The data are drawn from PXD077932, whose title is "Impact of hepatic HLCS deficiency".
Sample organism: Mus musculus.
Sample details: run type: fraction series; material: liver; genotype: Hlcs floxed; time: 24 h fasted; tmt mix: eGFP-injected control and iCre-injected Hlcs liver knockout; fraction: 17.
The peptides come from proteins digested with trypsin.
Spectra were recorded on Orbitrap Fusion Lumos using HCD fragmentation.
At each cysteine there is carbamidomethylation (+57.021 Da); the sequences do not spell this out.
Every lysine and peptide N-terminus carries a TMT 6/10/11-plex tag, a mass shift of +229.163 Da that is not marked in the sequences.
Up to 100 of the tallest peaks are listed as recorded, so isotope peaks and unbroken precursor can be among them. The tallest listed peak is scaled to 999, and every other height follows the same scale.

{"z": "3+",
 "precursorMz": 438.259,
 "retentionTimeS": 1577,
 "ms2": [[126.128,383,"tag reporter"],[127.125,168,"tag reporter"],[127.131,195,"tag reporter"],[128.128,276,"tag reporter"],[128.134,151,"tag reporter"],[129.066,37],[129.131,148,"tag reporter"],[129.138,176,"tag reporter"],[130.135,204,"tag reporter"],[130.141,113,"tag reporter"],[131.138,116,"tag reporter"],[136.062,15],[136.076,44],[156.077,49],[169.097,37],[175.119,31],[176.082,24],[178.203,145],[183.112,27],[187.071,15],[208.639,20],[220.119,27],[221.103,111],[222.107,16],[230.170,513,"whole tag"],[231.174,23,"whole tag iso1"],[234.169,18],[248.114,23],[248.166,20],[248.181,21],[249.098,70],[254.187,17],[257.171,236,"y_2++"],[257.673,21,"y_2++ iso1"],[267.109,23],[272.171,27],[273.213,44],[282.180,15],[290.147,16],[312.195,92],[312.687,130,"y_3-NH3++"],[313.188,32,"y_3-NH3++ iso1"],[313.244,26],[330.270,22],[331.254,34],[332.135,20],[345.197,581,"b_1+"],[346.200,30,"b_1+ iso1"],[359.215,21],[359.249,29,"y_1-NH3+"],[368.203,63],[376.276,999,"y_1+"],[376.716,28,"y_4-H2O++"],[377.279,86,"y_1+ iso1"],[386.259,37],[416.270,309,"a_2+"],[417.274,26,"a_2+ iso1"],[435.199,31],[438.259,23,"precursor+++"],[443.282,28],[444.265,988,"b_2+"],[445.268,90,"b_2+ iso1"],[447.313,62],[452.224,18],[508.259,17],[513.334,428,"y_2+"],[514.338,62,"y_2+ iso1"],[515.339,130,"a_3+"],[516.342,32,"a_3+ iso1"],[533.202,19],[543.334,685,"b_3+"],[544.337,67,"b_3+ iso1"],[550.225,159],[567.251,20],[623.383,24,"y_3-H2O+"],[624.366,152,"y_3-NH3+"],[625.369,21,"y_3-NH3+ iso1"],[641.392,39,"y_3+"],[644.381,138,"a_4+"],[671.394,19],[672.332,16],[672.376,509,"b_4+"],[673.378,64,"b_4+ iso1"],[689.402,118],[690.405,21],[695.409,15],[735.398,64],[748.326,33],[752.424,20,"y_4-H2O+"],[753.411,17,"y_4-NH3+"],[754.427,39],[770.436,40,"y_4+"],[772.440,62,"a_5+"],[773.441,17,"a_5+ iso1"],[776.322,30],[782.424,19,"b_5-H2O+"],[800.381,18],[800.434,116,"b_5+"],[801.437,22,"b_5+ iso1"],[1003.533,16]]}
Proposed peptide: DVVEQHK, 99%
Modified residues: only the fixed ones
Chemical formula: C52[13C]8H99N13[15N]2O17
Theoretical neutral mass: 1311.7552 Da
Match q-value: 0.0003
Measured neutral mass: 1311.755 Da